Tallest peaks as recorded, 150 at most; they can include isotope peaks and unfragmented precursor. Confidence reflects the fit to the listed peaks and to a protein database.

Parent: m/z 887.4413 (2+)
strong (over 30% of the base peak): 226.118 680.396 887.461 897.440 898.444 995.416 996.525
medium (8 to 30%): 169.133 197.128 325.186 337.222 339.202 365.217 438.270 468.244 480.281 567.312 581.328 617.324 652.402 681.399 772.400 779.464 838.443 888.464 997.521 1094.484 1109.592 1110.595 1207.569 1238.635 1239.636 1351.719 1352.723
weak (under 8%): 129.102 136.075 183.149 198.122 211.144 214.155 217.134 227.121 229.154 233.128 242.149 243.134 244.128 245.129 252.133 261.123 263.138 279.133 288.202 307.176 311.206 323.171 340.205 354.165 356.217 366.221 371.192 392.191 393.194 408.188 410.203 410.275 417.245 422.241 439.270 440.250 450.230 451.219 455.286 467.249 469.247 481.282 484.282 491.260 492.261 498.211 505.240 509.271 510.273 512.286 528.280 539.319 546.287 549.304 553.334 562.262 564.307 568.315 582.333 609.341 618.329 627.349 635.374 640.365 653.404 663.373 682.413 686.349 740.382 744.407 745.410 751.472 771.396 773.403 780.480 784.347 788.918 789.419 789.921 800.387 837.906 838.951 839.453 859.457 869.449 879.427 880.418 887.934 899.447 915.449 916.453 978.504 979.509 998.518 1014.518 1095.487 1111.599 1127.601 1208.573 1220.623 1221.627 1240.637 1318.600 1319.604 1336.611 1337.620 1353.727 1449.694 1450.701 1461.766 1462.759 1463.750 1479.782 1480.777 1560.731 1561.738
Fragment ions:
  288.202 y2
  417.245 y3
  546.287 y4
  617.324 y5
  995.416 y8
  498.211 y8(2+)
  1094.484 y9
  1207.569 y10
  1336.611 y11
  1449.694 y12
  837.906 y14(2+)
  197.128 b2
  325.186 b3
  438.270 b4
  567.312 b5
  680.396 b6
  779.464 b7
  528.280 y4-H2O
  686.349 y6-H3PO4
  800.387 y7-H3PO4
  897.440 y8-H3PO4
  1109.592 y10-H3PO4
  1238.635 y11-H3PO4
  1318.600 y11-H2O
  1351.719 y12-H3PO4
  1479.782 y13-H3PO4
  1560.731 y13-NH3
  788.918 y14-H3PO4(2+)
  307.176 b3-H2O
  549.304 b5-H2O
  663.373 b6-NH3
  169.133 a2
  410.275 a4
  539.319 a5
  652.402 a6
  751.472 a7
  198.122 int(PQ-CO)
  214.155 int(QL-CO)
  226.118 int(PQ)
  242.149 int(QL)
  243.134 int(LE)
  339.202 int(PQL)
  356.217 int(LEI)
  371.192 int(QLE)
  455.286 int(LEIV)
  468.244 int(PQLE)
  581.328 int(PQLEI)
  227.121 int(PQ) 13C
  340.205 int(PQL) 13C
  439.270 b4 13C
  469.247 int(PQLE) 13C
  568.315 b5 13C
  582.333 int(PQLEI) 13C
  618.329 y5 13C
  653.404 a6 13C
  681.399 b6 13C
  789.419 y14-H3PO4(2+) 13C
  789.921 y14-H3PO4(2+) 13C2
  898.444 y8-H3PO4 13C
  899.447 y8-H3PO4 13C2
  1095.487 y9 13C
  1110.595 y10-H3PO4 13C
  1111.599 y10-H3PO4 13C2
  1208.573 y10 13C
  1239.636 y11-H3PO4 13C
  1240.637 y11-H3PO4 13C2
  1319.604 y11-H2O 13C
  1337.620 y11 13C
  1352.723 y12-H3PO4 13C
  1353.727 y12-H3PO4 13C2
  1450.701 y12 13C
  1480.777 y13-H3PO4 13C
  1561.738 y13-NH3 13C
Candidate: VPQLEIVPNS[Phospho]AEERL, probability 0.99
PTMs: phosphorylation on S10
Molecular formula: C74H125N20O28P
Calculated monoisotopic mass: 1772.8710 Da
Precursor error: -1.7 ppm
Share of listed intensity explained: 68%
Backbone bonds with an ion: 11 of 14
Protein: Alpha-S1-casein (CSN1S1, P02662)
Location: 121-135
Measured neutral mass: 1772.868 Da
Cleavage: one end was not made by the enzyme

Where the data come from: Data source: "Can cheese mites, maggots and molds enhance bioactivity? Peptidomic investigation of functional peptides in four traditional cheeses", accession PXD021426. The study covers Bos taurus and Ovis aries. The sample: material: cheese; extract: water extract, Folch upper phase, C18 SPE peptides. Peptides were produced with trypsin as the protease. MS used: Q Exactive.